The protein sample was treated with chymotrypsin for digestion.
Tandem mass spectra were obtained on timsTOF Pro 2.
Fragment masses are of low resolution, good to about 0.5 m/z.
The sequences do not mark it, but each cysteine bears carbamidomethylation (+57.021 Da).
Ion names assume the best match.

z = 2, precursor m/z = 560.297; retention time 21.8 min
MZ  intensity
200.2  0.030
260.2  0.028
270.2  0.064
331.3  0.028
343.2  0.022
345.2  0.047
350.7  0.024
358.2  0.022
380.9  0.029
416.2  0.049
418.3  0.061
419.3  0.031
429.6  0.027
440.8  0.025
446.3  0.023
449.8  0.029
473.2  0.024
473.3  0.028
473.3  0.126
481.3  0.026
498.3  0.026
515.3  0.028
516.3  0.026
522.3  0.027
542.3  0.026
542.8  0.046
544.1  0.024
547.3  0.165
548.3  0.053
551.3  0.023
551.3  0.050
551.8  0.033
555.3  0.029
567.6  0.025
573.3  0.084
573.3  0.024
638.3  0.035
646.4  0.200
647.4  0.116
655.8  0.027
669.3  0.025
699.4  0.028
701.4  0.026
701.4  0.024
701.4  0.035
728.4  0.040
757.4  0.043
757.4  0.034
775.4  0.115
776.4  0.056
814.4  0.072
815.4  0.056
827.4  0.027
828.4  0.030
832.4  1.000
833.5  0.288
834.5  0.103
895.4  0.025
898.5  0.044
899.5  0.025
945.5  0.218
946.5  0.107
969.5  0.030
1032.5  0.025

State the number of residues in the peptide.
It has 11 residues.

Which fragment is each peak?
{"y3": 331.3, "y4": 418.3, "y5": 547.3, "y6": 646.4, "y7": 775.4, "y8": 832.4, "y9": 945.5, "y9^2": 473.3, "y10": 1032.5, "b4": 345.2, "b6": 573.3, "y7-H2O": 757.4, "y8-H2O": 814.4, "b3-H2O": 270.2, "b6-H2O": 555.3, "a5": 446.3, "y5 13C": 548.3, "y7 13C": 776.4, "y8 13C": 833.5, "y9 13C": 946.5}

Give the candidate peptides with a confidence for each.
1) SSIGEVESAKL (0.99)

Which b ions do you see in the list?
b4 and b6.

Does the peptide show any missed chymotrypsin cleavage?
Missed cleavages: none.

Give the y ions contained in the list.
y3, y4, y5, y6, y7, y8, y9 and y10.